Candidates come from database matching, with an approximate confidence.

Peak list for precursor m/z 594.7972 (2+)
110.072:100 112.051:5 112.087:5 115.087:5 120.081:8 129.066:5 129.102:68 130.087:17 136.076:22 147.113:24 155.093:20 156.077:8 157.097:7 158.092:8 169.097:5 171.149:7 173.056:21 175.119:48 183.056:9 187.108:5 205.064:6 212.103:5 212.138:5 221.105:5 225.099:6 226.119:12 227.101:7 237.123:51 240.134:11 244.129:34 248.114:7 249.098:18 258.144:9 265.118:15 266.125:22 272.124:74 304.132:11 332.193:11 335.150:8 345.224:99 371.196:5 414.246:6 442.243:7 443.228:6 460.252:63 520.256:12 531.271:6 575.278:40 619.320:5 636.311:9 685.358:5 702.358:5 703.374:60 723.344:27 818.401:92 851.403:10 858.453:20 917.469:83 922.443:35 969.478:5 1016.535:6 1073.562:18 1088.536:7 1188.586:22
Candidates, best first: {"DGVVDKDN[+0.9840]GIR": 0.99}
Molecular formula: C48H81N15O20; Monoisotopic mass: 1187.5782 Da; Explained intensity: 57%; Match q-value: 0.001; Measured neutral mass: 1187.580 Da; Residues whose order the peaks leave open: G9-I10
Annotation: 175.119 [y1] | 345.224 [y3] | 460.252 [y4] | 575.278 [y5] | 703.374 [y6] | 818.401 [y7] | 917.469 [y8] | 1016.535 [y9] | 1073.562 [y10] | 173.056 [b2] | 272.124 [b3] | 371.196 [b4] | 158.092 [y1-NH3] | 442.243 [y4-H2O] | 443.228 [y4-NH3] | 685.358 [y6-H2O] | 244.129 [a3] | 1188.586 [prec] | 129.102 [GV-CO internal] | 157.097 [GV internal] | 112.087 [immonium R-NH3]

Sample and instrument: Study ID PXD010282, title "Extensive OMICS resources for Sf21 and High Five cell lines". The study covers Spodoptera frugiperda and Trichoplusia ni. The protein sample was treated with trypsin for digestion. Peaks come from MaxQuant's processed lists, in which most multiply charged fragments are given as 1+.